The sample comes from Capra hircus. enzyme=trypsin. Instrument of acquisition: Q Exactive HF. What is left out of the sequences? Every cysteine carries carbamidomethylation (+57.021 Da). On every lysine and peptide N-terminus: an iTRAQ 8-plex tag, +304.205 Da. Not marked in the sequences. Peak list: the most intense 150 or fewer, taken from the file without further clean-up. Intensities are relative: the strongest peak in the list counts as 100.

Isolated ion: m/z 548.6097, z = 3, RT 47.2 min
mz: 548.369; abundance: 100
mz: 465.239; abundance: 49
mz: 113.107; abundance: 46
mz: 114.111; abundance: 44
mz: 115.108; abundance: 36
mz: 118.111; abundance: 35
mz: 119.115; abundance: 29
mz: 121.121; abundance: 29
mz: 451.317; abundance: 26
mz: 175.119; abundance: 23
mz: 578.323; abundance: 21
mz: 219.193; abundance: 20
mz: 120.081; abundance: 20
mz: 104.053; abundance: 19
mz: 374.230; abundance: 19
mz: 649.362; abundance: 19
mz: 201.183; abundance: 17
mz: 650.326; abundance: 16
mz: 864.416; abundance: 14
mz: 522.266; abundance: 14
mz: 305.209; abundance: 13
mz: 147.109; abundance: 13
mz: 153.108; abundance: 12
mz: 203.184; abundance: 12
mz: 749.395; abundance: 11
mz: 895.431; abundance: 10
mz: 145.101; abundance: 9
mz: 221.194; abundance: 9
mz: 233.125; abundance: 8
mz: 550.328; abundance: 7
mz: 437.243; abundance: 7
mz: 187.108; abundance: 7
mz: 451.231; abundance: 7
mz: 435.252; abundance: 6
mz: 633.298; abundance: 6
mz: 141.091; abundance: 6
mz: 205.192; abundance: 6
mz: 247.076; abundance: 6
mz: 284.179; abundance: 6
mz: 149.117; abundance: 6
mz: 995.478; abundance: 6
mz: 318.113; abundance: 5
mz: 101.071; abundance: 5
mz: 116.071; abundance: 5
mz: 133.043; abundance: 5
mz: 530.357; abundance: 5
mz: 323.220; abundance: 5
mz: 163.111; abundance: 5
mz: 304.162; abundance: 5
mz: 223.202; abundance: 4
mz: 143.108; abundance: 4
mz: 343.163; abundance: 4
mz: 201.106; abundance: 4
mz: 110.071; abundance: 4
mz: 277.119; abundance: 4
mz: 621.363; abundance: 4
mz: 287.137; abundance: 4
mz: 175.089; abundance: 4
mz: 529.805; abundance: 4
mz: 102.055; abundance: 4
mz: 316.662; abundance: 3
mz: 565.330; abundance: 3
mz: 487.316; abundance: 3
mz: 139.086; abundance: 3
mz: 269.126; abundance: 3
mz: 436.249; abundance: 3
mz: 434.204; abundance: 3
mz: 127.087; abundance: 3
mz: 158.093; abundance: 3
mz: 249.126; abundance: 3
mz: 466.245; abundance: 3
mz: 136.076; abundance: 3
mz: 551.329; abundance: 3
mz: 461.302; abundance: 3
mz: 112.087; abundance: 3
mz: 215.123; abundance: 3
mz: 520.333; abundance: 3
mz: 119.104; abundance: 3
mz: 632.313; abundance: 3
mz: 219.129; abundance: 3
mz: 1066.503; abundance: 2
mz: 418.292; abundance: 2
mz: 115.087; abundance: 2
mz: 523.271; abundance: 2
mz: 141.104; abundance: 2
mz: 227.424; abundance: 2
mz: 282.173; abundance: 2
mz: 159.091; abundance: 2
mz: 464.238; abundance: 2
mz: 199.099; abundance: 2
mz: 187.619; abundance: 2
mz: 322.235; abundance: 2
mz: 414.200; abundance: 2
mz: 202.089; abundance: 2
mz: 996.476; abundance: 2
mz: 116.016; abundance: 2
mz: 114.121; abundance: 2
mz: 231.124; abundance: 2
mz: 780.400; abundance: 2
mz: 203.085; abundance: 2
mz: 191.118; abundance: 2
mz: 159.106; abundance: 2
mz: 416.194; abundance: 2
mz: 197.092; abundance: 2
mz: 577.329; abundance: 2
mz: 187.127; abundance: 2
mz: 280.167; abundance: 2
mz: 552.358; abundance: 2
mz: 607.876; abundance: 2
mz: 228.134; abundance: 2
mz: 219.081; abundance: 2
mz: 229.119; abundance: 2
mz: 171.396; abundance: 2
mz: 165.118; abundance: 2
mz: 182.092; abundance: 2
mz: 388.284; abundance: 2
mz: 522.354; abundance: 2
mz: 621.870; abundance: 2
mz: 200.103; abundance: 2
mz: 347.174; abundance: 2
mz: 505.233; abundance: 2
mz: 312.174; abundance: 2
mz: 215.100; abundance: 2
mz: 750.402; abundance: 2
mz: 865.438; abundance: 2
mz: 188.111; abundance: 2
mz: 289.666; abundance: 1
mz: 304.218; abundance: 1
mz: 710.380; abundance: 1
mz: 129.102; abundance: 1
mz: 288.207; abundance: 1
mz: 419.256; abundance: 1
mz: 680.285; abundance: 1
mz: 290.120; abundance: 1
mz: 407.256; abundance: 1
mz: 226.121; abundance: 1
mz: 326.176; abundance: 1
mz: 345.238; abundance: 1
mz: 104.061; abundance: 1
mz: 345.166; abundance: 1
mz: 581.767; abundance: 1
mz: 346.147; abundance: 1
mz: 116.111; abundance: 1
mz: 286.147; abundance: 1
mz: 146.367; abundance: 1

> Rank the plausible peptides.
CLAMDVQAFER
Estimated confidence: 0.99

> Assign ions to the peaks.
465.24,b1
113.11,reporter ion
114.11,reporter ion
115.11,reporter ion
118.11,reporter ion
119.12,reporter ion
121.12,reporter ion
175.12,y1
578.32,b2
104.05,imm M
649.36,b3
650.33,y5
864.42,y7
522.27,y4
749.40,y6
895.43,b5
550.33,a2
437.24,a1
451.23,y3
633.30,y5-NH3
247.08,internal MD
995.48,y8
318.11,internal AMD
101.07,imm Q
133.04,imm C(cam)
304.16,y2
343.16,internal DVQ
277.12,internal FE
621.36,a3
287.14,y2-NH3
175.09,internal AM-CO
102.06,imm E
316.66,y5-H2O++
434.20,y3-NH3
158.09,y1-NH3
249.13,internal FE-CO
466.25,b1 13C
551.33,a2 13C
112.09,imm R-NH3
119.10,reporter ion
632.31,y5-H2O
1066.50,y9
523.27,y4 13C
414.20,internal DVQA
996.48,y8 13C
114.12,reporter ion
780.40,b4
203.09,internal AM
228.13,internal VQ
219.08,internal MD-CO
200.10,internal QA
347.17,internal QAF
505.23,y4-NH3
750.40,y6 13C
226.12,y3++
116.11,reporter ion
286.15,y2-H2O

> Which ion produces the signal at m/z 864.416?
Identity of m/z 864.416: y7 - the last 7 residues (DVQAFER), charge 1+.

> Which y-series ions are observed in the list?
y1, y2, y3, y4, y5, y6, y7, y8 and y9.